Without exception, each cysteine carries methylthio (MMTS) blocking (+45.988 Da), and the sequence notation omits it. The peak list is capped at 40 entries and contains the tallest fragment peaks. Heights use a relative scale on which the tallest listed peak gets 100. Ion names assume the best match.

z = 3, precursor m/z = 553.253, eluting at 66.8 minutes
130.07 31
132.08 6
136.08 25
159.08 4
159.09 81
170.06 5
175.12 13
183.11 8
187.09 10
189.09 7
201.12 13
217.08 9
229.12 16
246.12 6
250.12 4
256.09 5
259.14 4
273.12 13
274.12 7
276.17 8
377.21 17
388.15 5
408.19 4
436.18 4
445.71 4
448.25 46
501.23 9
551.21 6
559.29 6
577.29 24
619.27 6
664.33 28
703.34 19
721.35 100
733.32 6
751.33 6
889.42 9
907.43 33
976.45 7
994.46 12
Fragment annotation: 175.12 = y1 | 276.17 = y2 | 377.21 = y3 | 448.25 = y4 | 577.29 = y5 | 664.33 = y6 | 721.35 = y7 | 907.43 = y8 | 994.46 = y9 | 229.12 = b2 | 501.23 = b5 | 751.33 = b7 | 259.14 = y2-NH3 | 559.29 = y5-H2O | 703.34 = y7-H2O | 889.42 = y8-H2O | 445.71 = y8-NH3^2 | 976.45 = y9-H2O | 733.32 = b7-H2O | 201.12 = a2 | 159.08 = internal TG | 189.09 = internal DT-CO | 217.08 = internal DT | 246.12 = internal SW-CO | 273.12 = internal TGN | 274.12 = internal SW | 388.15 = internal DTGN | 436.18 = internal TGNY | 136.08 = Y immonium | 159.09 = W immonium
Proposed sequence: LDTGNYSWGSEATTR
Confidence: very strong
Modified residues: none
Formula: C70H104N20O27
Calculated mass: 1656.7380 Da
Taxon: Arabidopsis thaliana
Measured neutral mass: 1656.737 Da
Order not fixed by the main ion series: L1-D2, T3-N5

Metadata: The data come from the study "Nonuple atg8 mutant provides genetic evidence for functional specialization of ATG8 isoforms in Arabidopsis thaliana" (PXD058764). The sample comes from Arabidopsis thaliana. Conditions of this sample: strain: Col-0; material: seedlings, 7-day-old; extract: streptavidin pull-down of biotinylated proteins, on-bead trypsin digest. The proteins were cleaved with trypsin. Instrument and fragmentation method: Orbitrap Exploris 480, HCD.